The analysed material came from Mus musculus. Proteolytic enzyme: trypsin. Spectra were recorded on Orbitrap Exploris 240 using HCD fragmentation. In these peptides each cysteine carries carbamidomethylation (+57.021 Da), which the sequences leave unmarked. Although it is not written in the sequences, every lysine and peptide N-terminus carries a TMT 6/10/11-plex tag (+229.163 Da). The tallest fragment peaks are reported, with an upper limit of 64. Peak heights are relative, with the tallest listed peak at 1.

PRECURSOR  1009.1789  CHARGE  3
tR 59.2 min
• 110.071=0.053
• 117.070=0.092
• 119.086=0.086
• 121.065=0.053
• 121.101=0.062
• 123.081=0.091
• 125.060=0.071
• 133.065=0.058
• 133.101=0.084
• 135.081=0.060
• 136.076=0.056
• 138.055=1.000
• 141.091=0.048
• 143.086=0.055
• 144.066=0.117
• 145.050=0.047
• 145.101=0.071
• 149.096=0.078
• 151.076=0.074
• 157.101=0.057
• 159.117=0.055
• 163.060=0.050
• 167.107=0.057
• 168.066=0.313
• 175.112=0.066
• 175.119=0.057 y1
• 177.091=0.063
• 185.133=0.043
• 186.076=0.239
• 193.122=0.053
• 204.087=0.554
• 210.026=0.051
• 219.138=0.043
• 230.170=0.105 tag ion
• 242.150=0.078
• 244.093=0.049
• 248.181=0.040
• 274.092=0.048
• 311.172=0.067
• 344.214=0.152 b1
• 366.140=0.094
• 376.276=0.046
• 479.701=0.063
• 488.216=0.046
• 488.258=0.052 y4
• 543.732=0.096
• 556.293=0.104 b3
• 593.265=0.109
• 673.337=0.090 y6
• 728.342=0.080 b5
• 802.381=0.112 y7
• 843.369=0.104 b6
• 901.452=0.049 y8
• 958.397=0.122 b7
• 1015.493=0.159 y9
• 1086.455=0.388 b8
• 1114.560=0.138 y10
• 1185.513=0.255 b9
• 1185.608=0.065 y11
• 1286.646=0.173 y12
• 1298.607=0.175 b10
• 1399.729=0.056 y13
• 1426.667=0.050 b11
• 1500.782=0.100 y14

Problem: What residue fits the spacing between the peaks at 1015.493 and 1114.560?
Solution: The difference is 99.067, which corresponds to valine (V), residue mass 99.068.

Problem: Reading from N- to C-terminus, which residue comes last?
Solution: Residue: arginine (R).

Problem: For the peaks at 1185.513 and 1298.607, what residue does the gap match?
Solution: Observed 113.094, residue mass 113.084, matched to leucine or isoleucine (L/I).

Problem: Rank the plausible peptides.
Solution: NPDGDDDQVIQVTITAVNVENAGQQR
ID confidence: very high, 99%
Close rivals: none found

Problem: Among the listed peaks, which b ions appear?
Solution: b1, b3, b5, b6, b7, b8, b9, b10 and b11.

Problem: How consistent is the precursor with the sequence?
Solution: That is an error of +6.5 ppm, since the calculated m/z is 1009.1723.